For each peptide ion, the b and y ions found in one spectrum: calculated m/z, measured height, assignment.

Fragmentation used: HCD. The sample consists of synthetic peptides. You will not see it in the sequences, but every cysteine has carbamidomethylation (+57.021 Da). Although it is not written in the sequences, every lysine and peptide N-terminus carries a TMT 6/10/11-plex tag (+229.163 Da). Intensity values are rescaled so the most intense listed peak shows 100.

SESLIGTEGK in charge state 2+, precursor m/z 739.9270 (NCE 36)
317.202=21.0 "b1+"
376.276=12.0 "y1+"
433.297=40.0 "y2+"
446.245=31.0 "b2+"
533.277=53.0 "b3+"
562.340=15.0 "y3+"
646.361=81.0 "b4+"
663.387=16.0 "y4+"
720.409=100.0 "y5+"
759.445=58.0 "b5+"
816.466=18.0 "b6+"
833.493=47.0 "y6+"
917.514=12.0 "b7+"
946.577=14.0 "y7+"
1033.609=20.0 "y8+"
1046.557=18.0 "b8+"
1103.578=7.0 "b9+"
1162.652=9.0 "y9+"

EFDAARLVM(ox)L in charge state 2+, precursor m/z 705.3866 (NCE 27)
279.137=24.0 "y2+"
359.213=31.0 "b1+"
378.206=7.0 "y3+"
460.245=17.0 "b6++"
491.290=3.0 "y4+"
506.281=8.0 "b2+"
516.787=7.0 "b7++"
566.322=22.0 "b8++"
621.308=100.0 "b3+"
639.839=32.0 "b9++"
692.345=7.0 "b4+"
718.428=3.0 "y6+"
763.382=6.0 "b5+"
789.465=59.0 "y7+"
904.492=3.0 "y8+"
1051.560=10.0 "y9+"

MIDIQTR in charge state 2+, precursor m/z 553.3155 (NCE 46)
175.119=41.0 "y1+"
276.167=8.0 "y2+"
361.211=30.0 "b1+"
404.225=5.0 "y3+"
474.295=14.0 "b2+"
517.309=48.0 "y4+"
589.322=100.0 "b3+"
632.336=5.0 "y5+"
702.406=7.0 "b4+"
745.420=4.0 "y6+"
830.464=3.0 "b5+"

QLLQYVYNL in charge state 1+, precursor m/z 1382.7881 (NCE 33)
358.229=42.0 "b1+"
471.313=54.0 "b2+"
584.397=63.0 "b3+"
712.456=100.0 "b4+"
875.519=84.0 "b5+"
974.587=54.0 "b6+"
1137.651=18.0 "b7+"
1251.693=8.0 "b8+"

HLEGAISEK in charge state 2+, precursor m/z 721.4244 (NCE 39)
367.229=100.0 "b1+"
376.276=56.0 "y1+"
480.313=47.0 "b2+"
505.318=19.0 "y2+"
592.350=52.0 "y3+"
609.356=38.0 "b3+"
666.377=17.0 "b4+"
705.434=21.0 "y4+"
737.414=36.0 "b5+"
776.472=9.0 "y5+"
833.493=40.0 "y6+"
850.498=28.0 "b6+"
962.536=41.0 "y7+"
1066.573=15.0 "b8+"
1075.620=53.0 "y8+"